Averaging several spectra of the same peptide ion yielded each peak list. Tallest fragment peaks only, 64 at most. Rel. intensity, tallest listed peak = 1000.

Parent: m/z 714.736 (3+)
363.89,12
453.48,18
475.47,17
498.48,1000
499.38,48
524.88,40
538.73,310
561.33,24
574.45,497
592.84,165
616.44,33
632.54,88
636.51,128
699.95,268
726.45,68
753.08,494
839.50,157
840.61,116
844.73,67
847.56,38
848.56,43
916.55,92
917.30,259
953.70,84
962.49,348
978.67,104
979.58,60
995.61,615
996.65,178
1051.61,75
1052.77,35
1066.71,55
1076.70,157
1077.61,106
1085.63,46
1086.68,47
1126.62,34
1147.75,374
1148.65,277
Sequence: [iTRAQ8plex]-ISMPIMVAPTAM[Oxidation]QK[iTRAQ8plex] (very likely)
Molecular formula: C80[13C]14H164N22[15N]2O25S3; Explained intensity: 64%; Bond coverage: 4 of 13; Protein match: Glycolate oxidase 1 (GLO1, Q9LRR9); Location: 69-82; Taxon: Arabidopsis thaliana; Stretches of unproven order: I1-M3, P4-V7, P9-A11, M12-K14
Labelled peaks: 498.48 [y6++] | 524.88 [y7-H2O++] | 538.73 [b7++] | 574.45 [b8++] | 636.51 [b3] | 699.95 [b11-H2O++] | 726.45 [y3] | 978.67 [y6-NH3] | 979.58 [y6-NH3 isotope] | 995.61 [y6] | 996.65 [y6 isotope] | 1066.71 [y7] | 1076.70 [b7] | 1077.61 [b7 isotope] | 1147.75 [b8] | 1148.65 [b8 isotope]

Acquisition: Biological source: Arabidopsis thaliana. Fragmentation | CID. Fragment masses are of low resolution, good to about 0.5 m/z.